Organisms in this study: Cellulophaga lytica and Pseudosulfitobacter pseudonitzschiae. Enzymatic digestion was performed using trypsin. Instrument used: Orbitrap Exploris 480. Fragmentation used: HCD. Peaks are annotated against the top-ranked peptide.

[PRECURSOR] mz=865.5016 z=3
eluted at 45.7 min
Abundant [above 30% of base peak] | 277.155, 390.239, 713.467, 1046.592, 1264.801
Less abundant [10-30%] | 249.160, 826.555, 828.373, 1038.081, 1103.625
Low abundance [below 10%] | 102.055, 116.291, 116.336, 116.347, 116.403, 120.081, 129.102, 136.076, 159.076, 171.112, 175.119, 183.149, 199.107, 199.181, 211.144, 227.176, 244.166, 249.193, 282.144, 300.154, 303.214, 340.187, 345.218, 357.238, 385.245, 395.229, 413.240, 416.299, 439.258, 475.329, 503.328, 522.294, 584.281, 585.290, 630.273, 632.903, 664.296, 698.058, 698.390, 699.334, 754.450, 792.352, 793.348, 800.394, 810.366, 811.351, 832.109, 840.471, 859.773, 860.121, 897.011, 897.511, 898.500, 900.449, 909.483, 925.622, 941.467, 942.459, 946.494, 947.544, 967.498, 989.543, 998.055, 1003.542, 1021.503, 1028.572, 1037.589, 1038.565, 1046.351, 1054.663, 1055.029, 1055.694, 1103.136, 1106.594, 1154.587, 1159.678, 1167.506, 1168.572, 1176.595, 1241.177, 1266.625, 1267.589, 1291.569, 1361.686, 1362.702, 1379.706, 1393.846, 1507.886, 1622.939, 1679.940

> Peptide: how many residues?
23 residues.

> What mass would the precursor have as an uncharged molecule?
Take the m/z, subtract 1.00728, multiply what remains by 3, and you get 2593.483 Da.

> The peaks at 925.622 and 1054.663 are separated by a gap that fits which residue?
Between the peaks lies a gap of 129.041, matching glutamate (E), for which the residue mass is 129.043.

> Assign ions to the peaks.
- 175.12: y1
- 303.21: y2
- 416.30: y3
- 713.47: y6
- 357.24: y6^2+
- 826.56: y7
- 925.62: y8
- 1054.66: y9
- 1264.80: y11
- 632.90: y11^2+
- 1393.85: y12
- 1507.89: y13
- 754.45: y13^2+
- 1679.94: y15
- 840.47: y15^2+
- 897.01: y16^2+
- 947.54: y17^2+
- 998.06: y18^2+
- 1046.59: y19^2+
- 1103.14: y20^2+
- 1159.68: y21^2+
- 277.16: b2
- 390.24: b3
- 503.33: b4
- 989.54: y18-17^2+
- 1037.59: y19-18^2+
- 1038.08: y19-17^2+
- 249.16: a2
- 475.33: a4
- 171.11: int LG
- 183.15: int IP-28
- 199.11: int PT
- 199.18: int LI-28
- 211.14: int IP
- 227.18: int LI
- 282.14: int PTT-18
- 300.15: int PTT
- 340.19: int EPL
- 413.24: int IPTT
- 439.26: int PLEV
- 585.29: int PTTLGD
- 102.06: Imm-E
- 136.08: Imm-Y
- 897.51: y16^2+ isotope

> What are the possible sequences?
IYLIPTTLGDNEPLEVLPISIKR
Est. probability: 99%

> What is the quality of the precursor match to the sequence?
The calculated m/z comes out at 865.4983, for an error of +3.8 ppm.

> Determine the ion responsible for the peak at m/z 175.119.
Peak m/z 175.119 -> y1: the last residue (R), charge 1+.

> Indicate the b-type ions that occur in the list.
b2, b3 and b4.